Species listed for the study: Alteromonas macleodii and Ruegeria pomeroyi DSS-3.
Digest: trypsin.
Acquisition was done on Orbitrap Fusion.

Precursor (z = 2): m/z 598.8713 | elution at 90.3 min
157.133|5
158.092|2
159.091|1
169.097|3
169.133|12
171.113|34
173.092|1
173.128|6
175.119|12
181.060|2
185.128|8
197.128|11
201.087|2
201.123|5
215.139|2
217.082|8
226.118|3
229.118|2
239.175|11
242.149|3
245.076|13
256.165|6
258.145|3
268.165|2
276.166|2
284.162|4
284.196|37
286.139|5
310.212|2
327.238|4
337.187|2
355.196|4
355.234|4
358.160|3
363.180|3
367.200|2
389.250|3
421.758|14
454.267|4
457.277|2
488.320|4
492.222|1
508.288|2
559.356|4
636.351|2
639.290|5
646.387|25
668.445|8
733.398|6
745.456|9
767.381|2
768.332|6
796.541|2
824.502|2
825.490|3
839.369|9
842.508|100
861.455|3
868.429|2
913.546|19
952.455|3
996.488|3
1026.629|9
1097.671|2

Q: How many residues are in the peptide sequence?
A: 12 residues in total.

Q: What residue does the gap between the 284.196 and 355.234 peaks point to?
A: Peak-to-peak difference 71.038; matches alanine (A), residue mass 71.037.

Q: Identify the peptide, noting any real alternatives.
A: VALAPVSAVLTR (0.99)

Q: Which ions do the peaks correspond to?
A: 157.133 int AL-CO | 158.092 y1-NH3 | 169.097 int AP | 169.133 int PV-CO | 171.113 b2 | 175.119 y1 | 185.128 int AL | 197.128 int PV | 215.139 int LT | 256.165 int ALA | 258.145 int VSA | 268.165 int APV | 276.166 y2 | 284.162 int PVS | 284.196 b3 | 327.238 a4 | 355.196 int APVS | 355.234 b4 | 389.250 y3 | 421.758 y8 2+ | 454.267 int PVSAV | 457.277 y9 2+ | 488.320 y4 | 559.356 y5 | 646.387 y6 | 745.456 y7 | 824.502 y8-H2O | 825.490 y8-NH3 | 842.508 y8 | 913.546 y9 | 1026.629 y10 | 1097.671 y11
Probable second peptide in the scan: DELAEFEGMR (2+, m/z 598.77): 245.076 b2 | 358.160 b3 | 363.180 y3 | 492.222 y4 | 639.290 y5 | 768.332 y6 | 839.369 y7 | 952.455 y8